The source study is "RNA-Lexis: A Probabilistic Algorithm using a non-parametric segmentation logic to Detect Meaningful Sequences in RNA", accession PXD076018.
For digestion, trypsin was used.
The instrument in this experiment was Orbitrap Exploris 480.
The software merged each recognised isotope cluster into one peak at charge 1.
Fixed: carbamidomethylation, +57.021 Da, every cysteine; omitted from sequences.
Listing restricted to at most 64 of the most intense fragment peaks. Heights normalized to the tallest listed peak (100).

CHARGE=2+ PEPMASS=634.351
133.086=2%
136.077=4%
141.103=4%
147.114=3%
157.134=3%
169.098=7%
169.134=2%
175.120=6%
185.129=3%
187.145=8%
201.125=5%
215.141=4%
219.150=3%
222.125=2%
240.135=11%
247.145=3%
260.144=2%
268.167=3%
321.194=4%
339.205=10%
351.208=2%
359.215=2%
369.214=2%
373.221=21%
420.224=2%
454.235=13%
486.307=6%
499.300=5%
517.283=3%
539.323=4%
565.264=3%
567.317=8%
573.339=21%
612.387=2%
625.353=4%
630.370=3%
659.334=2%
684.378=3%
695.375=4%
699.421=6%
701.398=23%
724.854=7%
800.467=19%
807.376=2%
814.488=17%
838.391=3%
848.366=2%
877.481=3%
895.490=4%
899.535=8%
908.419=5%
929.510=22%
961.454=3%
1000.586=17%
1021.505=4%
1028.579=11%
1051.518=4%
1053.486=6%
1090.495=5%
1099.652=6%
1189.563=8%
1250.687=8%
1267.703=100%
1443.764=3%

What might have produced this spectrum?
(pyro)-QKVDLQSLPTR
Reliability: 99%
Close rivals: none close

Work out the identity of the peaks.
175.120 is y1 | 373.221 is y3 | 486.307 is y4 | 573.339 is y5 | 701.398 is y6 | 814.488 is y7 | 929.510 is y8 | 1028.579 is y9 | 240.135 is b2 | 339.205 is b3 | 454.235 is b4 | 567.317 is b5 | 695.375 is b6 | 895.490 is b8 | 684.378 is y6-NH3 | 222.125 is b2-H2O | 321.194 is b3-H2O | 877.481 is b8-H2O | 539.323 is a5 | 625.353 is precursor-H2O(2+) | 1267.703 is precursor